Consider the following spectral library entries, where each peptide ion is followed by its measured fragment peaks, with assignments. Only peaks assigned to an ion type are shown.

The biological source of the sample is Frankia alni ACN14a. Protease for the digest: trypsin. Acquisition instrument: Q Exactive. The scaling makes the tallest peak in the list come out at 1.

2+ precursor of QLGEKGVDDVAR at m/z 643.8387
    mz[101.0715]=0.063 a1
    mz[102.0554]=0.063 imm E
    mz[112.0871]=0.017 imm R-17
    mz[158.0924]=0.058 y1-17
    mz[175.1191]=0.367 y1
    mz[187.0715]=0.151 internal GE
    mz[214.1549]=0.221 a2
    mz[224.1390]=0.094 b2-18
    mz[225.1223]=0.047 b2-17
    mz[229.1294]=0.043 y2-17
    mz[242.1505]=0.067 b2
    mz[246.1563]=0.081 y2
    mz[281.1608]=0.029 b3-18
    mz[282.1447]=0.044 b3-17
    mz[297.1548]=0.053 internal GEK-18
    mz[299.1741]=0.055 b3
    mz[315.1667]=0.015 internal GEK
    mz[345.2246]=0.268 y3
    mz[410.2025]=0.061 b4-18
    mz[421.7231]=0.015 y8-17^2+
    mz[428.2101]=0.015 b4
    mz[430.2361]=0.139 y8^2+
    mz[460.2526]=0.171 y4
    mz[485.7485]=0.019 y9-18^2+
    mz[523.2679]=0.128 y10^2+
    mz[538.3015]=0.019 b5-18
    mz[575.2791]=0.113 y5
    mz[579.8105]=0.072 y11^2+
    mz[596.2999]=0.019 b6-17
    mz[634.8335]=0.572 precursor-18^2+
    mz[635.3294]=1.000 precursor-17^2+
    mz[674.3428]=0.070 y6
    mz[731.3688]=0.551 y7
    mz[810.4077]=0.019 b8-17
    mz[924.4366]=0.017 b9-18
    mz[1045.5288]=0.269 y10
Conf.: 0.99

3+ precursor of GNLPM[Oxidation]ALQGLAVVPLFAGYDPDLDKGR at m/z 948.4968
    mz[211.1445]=0.169 internal LP
    mz[232.1404]=0.048 y2
    mz[242.1503]=0.067 internal LQ
    mz[245.0958]=0.151 internal PM[Oxidation]
    mz[257.1610]=0.034 a3
    mz[285.1562]=0.063 b3
    mz[316.1318]=0.144 internal PM[Oxidation]A
    mz[341.2186]=0.096 internal GLAV
    mz[358.2146]=0.131 internal PLF
    mz[360.2357]=0.267 y3
    mz[400.7168]=0.191 y7^2+
    mz[475.2641]=0.035 y4
    mz[557.2751]=0.111 internal PM[Oxidation]ALQ
    mz[588.3479]=0.185 y5
    mz[600.2787]=0.047 b6
    mz[603.7913]=0.037 y11^2+
    mz[614.2949]=0.039 internal PM[Oxidation]ALQG
    mz[649.3650]=0.042 b7-64
    mz[677.3242]=0.097 y12^2+
    mz[685.3734]=0.031 a7
    mz[696.3418]=0.034 b7-17
    mz[703.3696]=0.037 y6
    mz[713.3655]=0.075 b7
    mz[782.3956]=0.351 y14^2+
    mz[800.4267]=1.000 y7
    mz[831.9304]=0.062 y15^2+
    mz[832.4319]=0.082 y15^2+ 13C
    mz[841.4285]=0.039 b8
    mz[915.4539]=0.154 y8
    mz[1065.5410]=0.034 b11-17
    mz[1078.5203]=0.097 y9
    mz[1082.5686]=0.075 b11
    mz[1135.5398]=0.398 y10
    mz[1181.6407]=0.053 b12
    mz[1206.5736]=0.306 y11
    mz[1353.6466]=0.200 y12
    mz[1466.7308]=0.067 y13
    mz[1563.7849]=0.797 y14
    mz[1662.8466]=0.114 y15
    mz[1761.9266]=0.041 y16
    mz[1832.9656]=0.039 y17
Conf.: 0.99

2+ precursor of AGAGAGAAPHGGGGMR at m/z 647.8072
    mz[101.0716]=0.059 a2
    mz[110.0718]=0.060 imm H
    mz[129.0657]=0.060 b2
    mz[175.1196]=0.104 y1
    mz[186.0862]=0.055 internal GAG
    mz[200.1029]=0.066 b3
    mz[229.1282]=0.041 a4
    mz[257.1242]=0.171 b4
    mz[300.1667]=0.203 a5
    mz[328.1600]=0.127 b5
    mz[367.1733]=0.036 b6-18
    mz[384.6819]=0.123 y8^2+
    mz[420.1990]=0.071 y4
    mz[438.2099]=0.135 b12^2+
    mz[456.2209]=0.107 b7
    mz[484.2274]=0.160 y11^2+
    mz[509.2462]=0.122 b8-18
    mz[534.2426]=0.206 y6
    mz[548.2603]=0.112 y13^2+
    mz[583.7845]=0.043 y14^2+
    mz[638.7970]=0.054 precursor-18^2+
    mz[671.3045]=0.038 y7
    mz[768.3581]=1.000 y8
    mz[839.3971]=0.282 y9
    mz[910.4396]=0.140 y10
    mz[967.4505]=0.363 y11
    mz[1095.5018]=0.037 y13
Conf.: 0.99

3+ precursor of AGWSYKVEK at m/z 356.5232
    mz[74.0608]=0.249 y1^2+
    mz[84.0452]=0.245 imm E-18
    mz[84.0815]=0.408 imm K-17
    mz[101.0716]=0.627 a2
    mz[102.0555]=0.185 imm E
    mz[129.0661]=0.589 b2
    mz[129.1025]=1.000 y1-18
    mz[130.0866]=0.282 y1-17
    mz[136.0759]=0.548 imm Y
    mz[147.1129]=0.471 y1
    mz[159.0916]=0.853 imm W
    mz[258.1452]=0.166 y2-18
    mz[276.1557]=0.148 y2
    mz[375.2230]=0.268 y3
    mz[377.2113]=0.205 y6^2+
    mz[461.7377]=0.115 y7-17^2+
    mz[498.7617]=0.146 y8^2+
    mz[503.3199]=0.248 y4
    mz[666.3852]=0.190 y5
    mz[753.4152]=0.773 y6
Conf.: 0.99